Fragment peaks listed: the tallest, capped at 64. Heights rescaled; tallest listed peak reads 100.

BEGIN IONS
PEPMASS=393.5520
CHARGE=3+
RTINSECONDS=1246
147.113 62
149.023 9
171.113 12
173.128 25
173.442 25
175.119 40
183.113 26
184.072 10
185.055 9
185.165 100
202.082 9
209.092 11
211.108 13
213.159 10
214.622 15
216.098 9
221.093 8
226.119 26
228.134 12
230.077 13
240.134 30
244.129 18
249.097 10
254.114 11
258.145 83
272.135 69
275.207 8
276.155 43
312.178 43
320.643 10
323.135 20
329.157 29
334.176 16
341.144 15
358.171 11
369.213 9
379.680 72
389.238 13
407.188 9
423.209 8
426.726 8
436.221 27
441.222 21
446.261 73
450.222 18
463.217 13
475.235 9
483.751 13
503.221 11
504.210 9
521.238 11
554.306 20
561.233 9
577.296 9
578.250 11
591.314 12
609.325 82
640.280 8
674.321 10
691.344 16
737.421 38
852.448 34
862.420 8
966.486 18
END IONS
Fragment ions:
mz,ion
147.113,y1
171.113,internal-GI
185.165,a2
202.082,internal-ND-CO
213.159,b2
221.093,internal-YG
228.134,internal-LN
230.077,internal-ND
244.129,internal-DK
258.145,y2-H2O
276.155,y2
334.176,internal-YGI
358.171,internal-NDK
369.213,y6++
389.238,y3
426.726,y7++
446.261,y4
463.217,internal-YGIE
475.235,y8-NH3++
483.751,y8++
521.238,internal-NDKY
591.314,y5-H2O
609.325,y5
737.421,y6
852.448,y7
966.486,y8
Candidate peptides: {"VLNDKYGIEK": "very strong"}
Elemental formula: C53H87N13O17; Calculated mass: 1177.6343 Da; Precursor mass error: -0.1 ppm; Intensity explained: 50%; Backbone bonds with an ion: 8 of 9; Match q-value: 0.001; Species: Clostridioides difficile; Observed mass: 1177.634 Da

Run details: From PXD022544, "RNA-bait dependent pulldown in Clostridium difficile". Sample species: Clostridioides difficile 630. Bait RNAs coupled to adaptor-biotin streptavidin Dynabeads M-270; lysate applied, washed, eluted with LDS sample buffer; LC-MS/MS on Orbitrap Fusion. Recorded for this sample: strain: 630; material: cell lysate; extract: RNA-bait pull-down eluate (streptavidin beads). The sample was digested using trypsin. MS/MS on Orbitrap Fusion, fragmentation by HCD.